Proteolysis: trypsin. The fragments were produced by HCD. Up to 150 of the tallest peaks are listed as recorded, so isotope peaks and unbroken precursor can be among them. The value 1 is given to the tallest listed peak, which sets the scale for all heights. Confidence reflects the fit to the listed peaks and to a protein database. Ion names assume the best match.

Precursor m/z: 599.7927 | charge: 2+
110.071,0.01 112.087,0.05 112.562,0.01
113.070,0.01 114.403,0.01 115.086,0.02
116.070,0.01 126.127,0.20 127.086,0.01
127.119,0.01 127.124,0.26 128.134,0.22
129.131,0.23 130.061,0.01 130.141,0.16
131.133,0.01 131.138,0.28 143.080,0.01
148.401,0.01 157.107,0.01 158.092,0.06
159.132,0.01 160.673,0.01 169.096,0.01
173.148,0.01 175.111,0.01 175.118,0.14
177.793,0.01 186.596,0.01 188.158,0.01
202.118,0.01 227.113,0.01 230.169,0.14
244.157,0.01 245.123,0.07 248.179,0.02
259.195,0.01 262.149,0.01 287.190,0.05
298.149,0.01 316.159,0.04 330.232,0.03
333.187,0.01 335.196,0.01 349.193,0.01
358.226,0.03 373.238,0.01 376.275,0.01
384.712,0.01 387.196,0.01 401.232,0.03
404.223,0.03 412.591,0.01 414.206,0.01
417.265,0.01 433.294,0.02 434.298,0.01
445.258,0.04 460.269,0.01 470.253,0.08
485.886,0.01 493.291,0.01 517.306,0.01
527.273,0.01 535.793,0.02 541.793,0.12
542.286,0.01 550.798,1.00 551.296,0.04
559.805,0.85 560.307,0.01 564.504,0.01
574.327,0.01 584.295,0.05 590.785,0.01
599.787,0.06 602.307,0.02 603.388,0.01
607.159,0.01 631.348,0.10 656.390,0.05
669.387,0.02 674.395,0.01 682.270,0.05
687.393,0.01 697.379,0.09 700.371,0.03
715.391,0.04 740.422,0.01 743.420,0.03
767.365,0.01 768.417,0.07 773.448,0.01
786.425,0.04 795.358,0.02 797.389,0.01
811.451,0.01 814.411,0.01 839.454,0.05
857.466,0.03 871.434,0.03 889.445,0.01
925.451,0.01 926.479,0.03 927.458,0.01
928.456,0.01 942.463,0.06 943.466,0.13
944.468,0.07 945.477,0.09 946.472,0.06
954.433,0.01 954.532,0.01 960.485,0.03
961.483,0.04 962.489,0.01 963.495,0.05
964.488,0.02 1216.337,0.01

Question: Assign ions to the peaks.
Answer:
m/z 112.087: imm(R-NH3)
m/z 115.086: int(AA-CO)
m/z 126.127: reporter ion
m/z 127.119: reporter ion
m/z 127.124: reporter ion
m/z 128.134: reporter ion
m/z 129.131: reporter ion
m/z 130.141: reporter ion
m/z 131.133: reporter ion
m/z 131.138: reporter ion
m/z 143.080: int(AA)
m/z 157.107: y1-H2O
m/z 158.092: y1-NH3
m/z 175.118: y1
m/z 230.169: whole tag
m/z 245.123: y2-NH3
m/z 259.195: a1
m/z 262.149: y2
m/z 287.190: b1
m/z 316.159: y3-NH3
m/z 333.187: y3
m/z 373.238: a2
m/z 387.196: y4-NH3
m/z 401.232: b2
m/z 404.223: y4
m/z 470.253: b3-H3PO4
m/z 517.306: y5
m/z 527.273: b4-H3PO4
m/z 550.798: p-H3PO4++
m/z 551.296: p-H3PO4++ 13C
m/z 574.327: y6
m/z 584.295: b5-H3PO4
m/z 590.785: p-H2O++
m/z 599.787: p++
m/z 631.348: y7
m/z 682.270: b5
m/z 697.379: b6-H3PO4
m/z 700.371: y8-H3PO4
m/z 767.365: a6
m/z 768.417: b7-H3PO4
m/z 795.358: b6
m/z 814.411: y9-H3PO4
m/z 839.454: b8-H3PO4
m/z 926.479: b9-H3PO4

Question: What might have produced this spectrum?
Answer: {"(+229.16)-GNS(+79.97)GGLAASR": "very strong, 99%"}

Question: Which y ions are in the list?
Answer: y1, y2, y3, y4, y5, y6 and y7.

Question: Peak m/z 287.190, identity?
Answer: That's b1 at m/z 287.190, in other words the first residue (G), charge 1+.

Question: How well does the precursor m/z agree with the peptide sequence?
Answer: A theoretical m/z of 599.7926 puts the error at +0.2 ppm.

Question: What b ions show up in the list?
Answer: b1, b2, b5 and b6.